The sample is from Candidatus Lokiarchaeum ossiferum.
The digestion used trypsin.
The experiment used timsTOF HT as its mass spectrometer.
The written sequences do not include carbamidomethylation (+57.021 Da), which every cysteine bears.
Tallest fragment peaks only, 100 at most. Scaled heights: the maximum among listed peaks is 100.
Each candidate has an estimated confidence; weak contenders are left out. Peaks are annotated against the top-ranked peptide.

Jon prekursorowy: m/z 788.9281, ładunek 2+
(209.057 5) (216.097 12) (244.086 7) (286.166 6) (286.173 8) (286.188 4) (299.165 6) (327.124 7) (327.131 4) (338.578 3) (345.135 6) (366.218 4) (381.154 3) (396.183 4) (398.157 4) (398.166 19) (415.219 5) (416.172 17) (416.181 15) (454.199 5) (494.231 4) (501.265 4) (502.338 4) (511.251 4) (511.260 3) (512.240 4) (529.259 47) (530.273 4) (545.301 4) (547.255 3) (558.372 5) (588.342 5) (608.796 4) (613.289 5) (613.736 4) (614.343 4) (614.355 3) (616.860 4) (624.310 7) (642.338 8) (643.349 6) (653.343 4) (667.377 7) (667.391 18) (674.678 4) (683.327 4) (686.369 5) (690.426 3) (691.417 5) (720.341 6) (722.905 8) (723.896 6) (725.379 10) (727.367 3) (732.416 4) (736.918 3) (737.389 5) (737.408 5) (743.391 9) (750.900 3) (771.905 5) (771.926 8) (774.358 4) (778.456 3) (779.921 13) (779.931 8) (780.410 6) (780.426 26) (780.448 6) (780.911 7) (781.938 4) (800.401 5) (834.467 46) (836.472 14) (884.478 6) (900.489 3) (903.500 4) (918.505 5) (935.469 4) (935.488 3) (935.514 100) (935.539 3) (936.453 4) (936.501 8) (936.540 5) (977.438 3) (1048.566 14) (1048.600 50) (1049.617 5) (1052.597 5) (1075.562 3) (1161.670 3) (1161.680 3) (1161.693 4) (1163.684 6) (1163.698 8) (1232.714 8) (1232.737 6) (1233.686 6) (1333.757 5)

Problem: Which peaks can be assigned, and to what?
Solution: [(216.10, "a2"), (286.17, "TAL internal"), (327.13, "b3-H2O"), (345.14, "b3"), (398.17, "b4-H2O"), (415.22, "ETAL internal"), (416.18, "b4"), (501.27, "a5"), (502.34, "y5"), (511.25, "b5-H2O"), (512.24, "b5-NH3"), (529.26, "b5"), (616.86, "y13++"), (642.34, "b6"), (667.39, "y14++"), (690.43, "y7"), (722.91, "y15-H2O++"), (725.38, "b7-H2O"), (743.39, "b7"), (779.92, "prec-H2O++"), (780.41, "prec-NH3++"), (780.91, "prec-NH3++ isotope"), (800.40, "b8"), (834.47, "y9"), (918.51, "y10-NH3"), (935.51, "y10"), (1048.60, "y11"), (1161.68, "y12"), (1232.71, "y13"), (1333.76, "y14")]

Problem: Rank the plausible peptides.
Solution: NETALITGSTSGIGKK
Chance of being right: 99%

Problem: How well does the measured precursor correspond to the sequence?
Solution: With a calculated m/z of 788.9307, the error comes to -3.3 ppm.

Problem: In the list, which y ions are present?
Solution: y5, y7, y9, y10, y11, y12, y13 and y14.

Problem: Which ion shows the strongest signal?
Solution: The peak at m/z 935.514 comes from y10, that is, the last 10 residues (TGSTSGIGKK), charge 1+.